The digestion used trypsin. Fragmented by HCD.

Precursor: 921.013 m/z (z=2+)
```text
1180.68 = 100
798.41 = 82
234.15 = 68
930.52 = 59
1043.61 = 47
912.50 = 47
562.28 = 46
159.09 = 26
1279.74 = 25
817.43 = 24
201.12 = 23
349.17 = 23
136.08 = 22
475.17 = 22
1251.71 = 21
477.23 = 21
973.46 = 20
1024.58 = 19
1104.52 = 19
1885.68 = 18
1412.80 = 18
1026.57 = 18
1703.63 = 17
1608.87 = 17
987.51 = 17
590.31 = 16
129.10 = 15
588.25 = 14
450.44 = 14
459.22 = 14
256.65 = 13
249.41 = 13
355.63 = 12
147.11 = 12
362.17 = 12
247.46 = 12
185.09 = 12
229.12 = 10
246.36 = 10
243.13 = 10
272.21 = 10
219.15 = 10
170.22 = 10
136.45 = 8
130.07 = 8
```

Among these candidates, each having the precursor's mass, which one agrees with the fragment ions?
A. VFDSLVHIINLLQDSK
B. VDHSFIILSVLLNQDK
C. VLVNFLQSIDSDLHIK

Best fit: A
Totals of matched b and y ions: 15 for A, 1 for B and 1 for C.

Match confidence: near certain, 99%
Assignments:
ion	m/z
y1-H2O+	129.10
y1+	147.11
internal SL	201.12
a2+	219.15
y2+	234.15
y3+	349.17
b3+	362.17
y4-H2O+	459.22
y4+	477.23
b5+	562.28
y5+	590.31
b7+	798.41
y7+	817.43
precursor-NH3++	912.50
y8+	930.52
b9+	1024.58
y9-NH3+	1026.57
y9+	1043.61
y10+	1180.68
b11+	1251.71
y11+	1279.74